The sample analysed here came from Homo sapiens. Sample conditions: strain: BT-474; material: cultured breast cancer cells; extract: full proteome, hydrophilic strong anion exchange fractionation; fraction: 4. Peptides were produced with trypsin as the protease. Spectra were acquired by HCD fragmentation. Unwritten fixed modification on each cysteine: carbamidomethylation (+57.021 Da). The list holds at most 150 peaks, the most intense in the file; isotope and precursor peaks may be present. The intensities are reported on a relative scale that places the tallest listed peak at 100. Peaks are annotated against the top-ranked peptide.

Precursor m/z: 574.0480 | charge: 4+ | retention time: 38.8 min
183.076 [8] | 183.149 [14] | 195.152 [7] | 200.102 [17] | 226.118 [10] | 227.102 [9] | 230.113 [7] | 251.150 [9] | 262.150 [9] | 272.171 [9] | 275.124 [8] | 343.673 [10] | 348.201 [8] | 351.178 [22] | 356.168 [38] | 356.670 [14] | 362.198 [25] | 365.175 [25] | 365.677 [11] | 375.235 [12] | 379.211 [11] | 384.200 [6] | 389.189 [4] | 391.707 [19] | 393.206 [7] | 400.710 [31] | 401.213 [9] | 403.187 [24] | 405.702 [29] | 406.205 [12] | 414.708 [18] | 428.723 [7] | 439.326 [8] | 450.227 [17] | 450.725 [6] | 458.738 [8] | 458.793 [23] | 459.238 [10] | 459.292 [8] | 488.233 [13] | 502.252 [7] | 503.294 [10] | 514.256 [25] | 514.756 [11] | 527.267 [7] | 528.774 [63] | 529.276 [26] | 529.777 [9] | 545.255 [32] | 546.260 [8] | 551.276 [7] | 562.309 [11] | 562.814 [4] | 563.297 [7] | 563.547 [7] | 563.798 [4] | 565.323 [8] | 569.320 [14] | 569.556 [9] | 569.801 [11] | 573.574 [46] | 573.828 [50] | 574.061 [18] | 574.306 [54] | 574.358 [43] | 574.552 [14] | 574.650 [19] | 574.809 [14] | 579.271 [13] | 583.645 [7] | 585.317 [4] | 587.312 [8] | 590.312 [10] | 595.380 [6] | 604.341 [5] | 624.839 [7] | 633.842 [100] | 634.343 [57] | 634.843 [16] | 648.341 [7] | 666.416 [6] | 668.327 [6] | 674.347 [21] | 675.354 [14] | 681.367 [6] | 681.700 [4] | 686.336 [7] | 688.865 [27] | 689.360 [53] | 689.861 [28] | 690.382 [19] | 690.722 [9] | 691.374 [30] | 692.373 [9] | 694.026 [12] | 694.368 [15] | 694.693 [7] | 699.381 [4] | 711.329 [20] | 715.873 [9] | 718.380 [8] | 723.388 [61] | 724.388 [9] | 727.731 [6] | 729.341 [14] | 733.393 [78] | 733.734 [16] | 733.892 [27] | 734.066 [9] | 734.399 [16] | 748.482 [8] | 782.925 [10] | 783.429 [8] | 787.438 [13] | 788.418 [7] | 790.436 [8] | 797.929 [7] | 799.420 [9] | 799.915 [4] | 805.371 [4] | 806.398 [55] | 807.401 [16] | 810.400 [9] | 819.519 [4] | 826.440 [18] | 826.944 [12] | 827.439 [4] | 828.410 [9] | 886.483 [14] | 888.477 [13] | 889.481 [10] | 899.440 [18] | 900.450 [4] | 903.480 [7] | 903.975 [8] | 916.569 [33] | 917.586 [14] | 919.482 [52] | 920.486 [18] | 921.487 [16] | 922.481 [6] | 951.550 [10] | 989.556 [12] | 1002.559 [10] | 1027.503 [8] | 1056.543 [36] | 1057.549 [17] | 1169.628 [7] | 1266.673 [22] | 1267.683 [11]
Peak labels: 262.15 y2, 375.24 y3, 503.29 y4, 604.34 y5, 691.37 y6, 806.40 y7, 919.48 y8, 1056.54 y9, 528.77 y9^2+, 1169.63 y10, 585.32 y10^2+, 1266.67 y11, 633.84 y11^2+, 733.39 y13^2+, 782.93 y14^2+, 826.44 y15^2+, 583.65 y16^3+, 903.48 y17^2+, 648.34 y18^3+, 694.03 y19^3+, 351.18 b3, 488.23 b4, 545.26 b5, 729.34 b7, 365.18 b7^2+, 828.41 b8, 414.71 b8^2+, 899.44 b9, 450.23 b9^2+, 1027.50 b10, 514.26 b10^2+, 587.31 y5-NH3, 674.35 y6-NH3, 624.84 y11-H2O^2+, 688.87 y12-H2O^2+, 689.36 y12-NH3^2+, 711.33 b7-H2O, 356.17 b7-H2O^2+, 810.40 b8-H2O, 405.70 b8-H2O^2+, 200.10 AQ internal, 226.12 QP internal, 230.11 TQ internal, 251.15 IH internal, 275.12 HH internal, 348.20 PIH internal, 356.67 b7-H2O^2+ M+1, 365.68 b7^2+ M+1, 406.21 b8-H2O^2+ M+1, 450.73 b9^2+ M+1, 514.76 b10^2+ M+1, 529.28 y9^2+ M+1, 529.78 y9^2+ M+2, 546.26 b5 M+1, 634.34 y11^2+ M+1, 634.84 y11^2+ M+2, 675.35 y6-NH3 M+1, 689.86 y12-NH3^2+ M+1, 692.37 y6 M+1, 733.89 y13^2+ M+1, 734.40 y13^2+ M+2, 783.43 y14^2+ M+1, 807.40 y7 M+1, 826.94 y15^2+ M+1, 827.44 y15^2+ M+2, 900.45 b9 M+1, 903.98 y17^2+ M+1, 920.49 y8 M+1, 921.49 y8 M+2, 1057.55 y9 M+1, 1267.68 y11 M+1
Possible identities:
* (+43.01)-GIHHGPSVAQPIHLDSTQLSR [99%]
Theoretical neutral mass: 2292.1723 Da; Share of listed intensity explained: 58%; Order not fixed by the main ion series: G1-I2, S20-R21